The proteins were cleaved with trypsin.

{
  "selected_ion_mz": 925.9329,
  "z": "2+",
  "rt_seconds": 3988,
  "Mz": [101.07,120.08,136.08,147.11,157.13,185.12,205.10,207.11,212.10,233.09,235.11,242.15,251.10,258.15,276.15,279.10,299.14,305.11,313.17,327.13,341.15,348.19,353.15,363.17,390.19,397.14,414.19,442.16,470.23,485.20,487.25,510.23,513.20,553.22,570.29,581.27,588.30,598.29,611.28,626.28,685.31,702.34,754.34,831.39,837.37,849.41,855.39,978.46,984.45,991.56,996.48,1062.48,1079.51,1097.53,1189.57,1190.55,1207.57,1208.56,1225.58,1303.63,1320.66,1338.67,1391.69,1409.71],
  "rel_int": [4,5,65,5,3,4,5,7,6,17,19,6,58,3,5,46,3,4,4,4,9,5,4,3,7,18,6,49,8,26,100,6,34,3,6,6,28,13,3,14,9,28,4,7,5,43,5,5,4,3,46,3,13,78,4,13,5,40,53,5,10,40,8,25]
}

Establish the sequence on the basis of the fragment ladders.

Precursor at m/z 925.9329 and 2+, hence neutral mass 1849.851 Da.

y series read C-terminus first; origin at water plus a proton (19.018):
y1 147.11: +128.09 = K
y2 276.15: +129.04 = E
y4 487.25: +211.10 = a gap (could be N + P, in either order)
y5 588.30: +101.05 = T
y6 702.34: +114.04 = N
y7 849.41: +147.07 = F
y8 996.48: +147.07 = F
y9 1097.53: +101.05 = T
y10 1225.58: +128.05 = Q
y11 1338.67: +113.09 = L/I
y12 1409.71: +71.04 = A
From the final y ion to the full peptide (MH+): 441.15 = a gap that this step does not resolve

We read the b series from the N-terminus, starting from a proton (1.007):
b2 279.10: +278.09 = a gap (could be D + Y, or F + M, or M + M(+15.99), in either order)
b3 442.16: +163.06 = Y
b4 513.20: +71.04 = A
b5 626.28: +113.08 = L/I
b6 754.34: +128.06 = Q
b7 855.39: +101.05 = T

These singly charged ions give only part of the sequence: [278.09 Da]YALQTFFNT[211.10 Da]EK. Read L as L or I.

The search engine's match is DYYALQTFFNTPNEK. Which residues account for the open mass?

278.09 Da is DY, whose residues add up to 278.090.
211.10 Da is PN, whose residues add up to 211.096.
Whole peptide: calculated 1849.852 Da, measured 1849.851.

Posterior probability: 0.99
Marked peaks:
101.07: imm Q
120.08: imm F
136.08: imm Y
147.11: y1
207.11: int. YA-CO
212.10: int. PN
235.11: int. YA
242.15: int. LQ
251.10: a2
258.15: y2-H2O
276.15: y2
279.10: b2
299.14: int. YY-CO
327.13: int. YY
341.15: int. PNE
348.19: int. YAL
363.17: int. FNT
442.16: b3
470.23: y4-NH3
485.20: a4
487.25: y4
513.20: b4
570.29: y5-H2O
588.30: y5
598.29: a5
626.28: b5
685.31: y6-NH3
702.34: y6
754.34: b6
831.39: y7-H2O
837.37: b7-H2O
849.41: y7
855.39: b7
978.46: y8-H2O
984.45: b8-H2O
996.48: y8
1079.51: y9-H2O
1097.53: y9
1207.57: y10-H2O
1208.56: y10-NH3
1225.58: y10
1320.66: y11-H2O
1338.67: y11
1391.69: y12-H2O
1409.71: y12